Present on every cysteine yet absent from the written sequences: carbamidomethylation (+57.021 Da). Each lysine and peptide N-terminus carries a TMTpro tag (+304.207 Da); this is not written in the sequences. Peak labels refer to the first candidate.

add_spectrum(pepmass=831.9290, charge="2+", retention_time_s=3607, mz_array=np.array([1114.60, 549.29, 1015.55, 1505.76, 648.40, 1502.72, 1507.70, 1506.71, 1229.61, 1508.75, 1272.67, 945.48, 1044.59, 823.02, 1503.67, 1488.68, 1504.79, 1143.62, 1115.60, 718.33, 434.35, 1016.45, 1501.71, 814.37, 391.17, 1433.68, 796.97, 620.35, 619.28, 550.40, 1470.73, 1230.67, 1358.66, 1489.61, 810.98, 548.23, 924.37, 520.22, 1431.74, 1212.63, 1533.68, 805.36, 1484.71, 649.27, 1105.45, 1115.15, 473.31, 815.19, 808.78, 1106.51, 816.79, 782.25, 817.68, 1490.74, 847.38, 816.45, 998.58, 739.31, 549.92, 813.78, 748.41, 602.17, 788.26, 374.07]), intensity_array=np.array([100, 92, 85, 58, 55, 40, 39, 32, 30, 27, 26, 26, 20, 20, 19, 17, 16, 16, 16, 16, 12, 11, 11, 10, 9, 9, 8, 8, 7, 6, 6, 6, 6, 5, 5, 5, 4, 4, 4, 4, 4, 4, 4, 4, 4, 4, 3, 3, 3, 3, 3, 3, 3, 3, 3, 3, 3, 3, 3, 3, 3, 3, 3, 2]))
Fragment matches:
1114.60,y(10)+
549.29,b(2)+
1015.55,y(9)+
648.40,b(3)+
1229.61,y(11)+
1272.67,b(9)+
945.48,b(6)+
1044.59,b(7)+
823.02,parent-H2O++
1488.68,b(11)+
1143.62,b(8)+
718.33,y(6)+
434.35,b(1)+
1016.45,y(9)+ isotope
391.17,y(3)+
620.35,a(3)+
619.28,y(5)+
1470.73,b(11)-H2O+
1230.67,y(11)+ isotope
1489.61,b(11)+ isotope
520.22,y(4)+
1212.63,y(11)-NH3+
649.27,b(3)+ isotope
847.38,y(7)+
816.45,b(5)+
998.58,y(9)-NH3+
Suggested sequence: EDVPAEVVESER [very high]
PTMs: only the fixed ones; Chemical formula: C64[13C]7H116N16[15N]2O27; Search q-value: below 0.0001; Protein match: Elongation factor Ts (tsf, A0A291QGI1); Position in protein: 199-210; Organism: Streptomyces formicae; Order taken from the database: P4-A5, S10-E11

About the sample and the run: The sample was prepared from Streptomyces formicae. Sample details: material: whole-cell biomass; medium: SFM agar; time: 5 days growth. Protease for the digest: trypsin. Instrument and fragmentation method: Orbitrap Eclipse, CID. Fragment tolerance: 0.5 m/z.